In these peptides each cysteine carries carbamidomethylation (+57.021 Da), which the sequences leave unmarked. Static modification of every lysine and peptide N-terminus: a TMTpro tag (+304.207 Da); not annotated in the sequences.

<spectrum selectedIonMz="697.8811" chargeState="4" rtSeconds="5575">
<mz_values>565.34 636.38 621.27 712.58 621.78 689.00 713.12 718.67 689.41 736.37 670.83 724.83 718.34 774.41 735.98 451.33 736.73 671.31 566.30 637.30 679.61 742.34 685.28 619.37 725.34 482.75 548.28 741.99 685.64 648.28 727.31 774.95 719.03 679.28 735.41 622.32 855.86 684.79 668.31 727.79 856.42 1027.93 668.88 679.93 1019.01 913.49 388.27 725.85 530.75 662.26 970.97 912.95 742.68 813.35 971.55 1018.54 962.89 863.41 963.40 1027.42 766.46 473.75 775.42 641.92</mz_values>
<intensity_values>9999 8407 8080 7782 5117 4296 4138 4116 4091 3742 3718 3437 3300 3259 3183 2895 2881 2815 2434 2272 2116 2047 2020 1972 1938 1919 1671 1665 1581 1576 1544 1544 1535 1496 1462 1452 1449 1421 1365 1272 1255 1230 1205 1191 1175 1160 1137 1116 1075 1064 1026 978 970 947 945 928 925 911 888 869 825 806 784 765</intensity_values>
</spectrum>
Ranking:
1) TQGGSQTNYVLQTEELVANK 99%
Mods: only the fixed ones; Formula: C108[13C]14H200N28[15N]4O41; Theoretical neutral mass: 2787.4900 Da; Bond coverage: 10 of 19; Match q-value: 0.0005; Observed mass: 2787.495 Da; Order not fixed by the main ion series: T1-G4, S5-Q6, N8-Y9, Q12-E15, L16-V17
Peak labels: {"451.33": "y1", "548.28": "y2-NH3", "565.34": "y2", "566.30": "y2 M+1", "619.37": "y3-NH3", "636.38": "y3", "637.30": "y3 M+1", "648.28": "b4", "670.83": "b10²⁺", "724.83": "y10²⁺", "727.31": "b11²⁺", "735.41": "y4 or b5", "774.41": "y11²⁺", "863.41": "b6", "912.95": "y13²⁺", "970.97": "b15²⁺", "1027.42": "b16²⁺ or y15²⁺"}

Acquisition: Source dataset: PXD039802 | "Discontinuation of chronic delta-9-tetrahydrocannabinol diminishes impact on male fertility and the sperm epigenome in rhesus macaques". Source species: Macaca mulatta. Sample details: run type: fraction series; material: seminal fluid; mixed conditions: pre-THC, moderate THC, heavy THC and post-discontinuation samples plus pooled reference. Peptides were produced with trypsin as the protease. Tandem mass spectra were obtained on Orbitrap Fusion. Fragment m/z values are accurate only to about 0.5.